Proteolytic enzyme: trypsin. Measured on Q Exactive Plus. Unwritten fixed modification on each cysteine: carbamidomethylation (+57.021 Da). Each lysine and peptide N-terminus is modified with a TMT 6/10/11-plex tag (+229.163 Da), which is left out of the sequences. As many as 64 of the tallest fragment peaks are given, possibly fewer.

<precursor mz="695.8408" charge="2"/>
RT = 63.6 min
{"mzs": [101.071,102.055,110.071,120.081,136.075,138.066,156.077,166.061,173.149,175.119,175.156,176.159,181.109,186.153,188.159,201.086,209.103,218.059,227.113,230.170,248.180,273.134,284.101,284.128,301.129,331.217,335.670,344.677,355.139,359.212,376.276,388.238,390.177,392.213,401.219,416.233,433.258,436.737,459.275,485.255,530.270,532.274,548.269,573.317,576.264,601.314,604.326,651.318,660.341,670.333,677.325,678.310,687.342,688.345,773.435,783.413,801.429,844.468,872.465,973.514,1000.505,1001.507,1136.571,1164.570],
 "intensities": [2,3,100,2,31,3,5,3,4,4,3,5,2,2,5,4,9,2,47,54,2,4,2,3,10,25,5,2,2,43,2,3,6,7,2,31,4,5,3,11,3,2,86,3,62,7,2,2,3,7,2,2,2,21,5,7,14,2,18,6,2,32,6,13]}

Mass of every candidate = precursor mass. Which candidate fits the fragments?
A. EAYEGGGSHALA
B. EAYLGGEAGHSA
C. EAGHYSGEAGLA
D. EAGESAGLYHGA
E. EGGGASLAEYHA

Answer: E
The b and y ions that match come to 2 for A, 2 for B, 2 for C, 4 for D and 12 for E.

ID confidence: 99%
Peak assignments: 227.113 is y2, 390.177 is y3, 359.212 is b1, 416.233 is b2, 530.270 is b4, 601.314 is b5, 688.345 is b6, 801.429 is b7, 872.465 is b8, 1001.507 is b9, 1164.570 is b10, 651.318 is b11²⁺, 209.103 is y2-H2O, 670.333 is b6-H2O, 783.413 is b7-H2O, 331.217 is a1, 388.238 is a2, 573.317 is a5, 773.435 is a7, 844.468 is a8, 973.514 is a9, 1136.571 is a10, 201.086 is int AE, 273.134 is int YH-CO, 301.129 is int YH, 102.055 is imm(E), 110.071 is imm(H), 136.075 is imm(Y), 230.170 is tag ion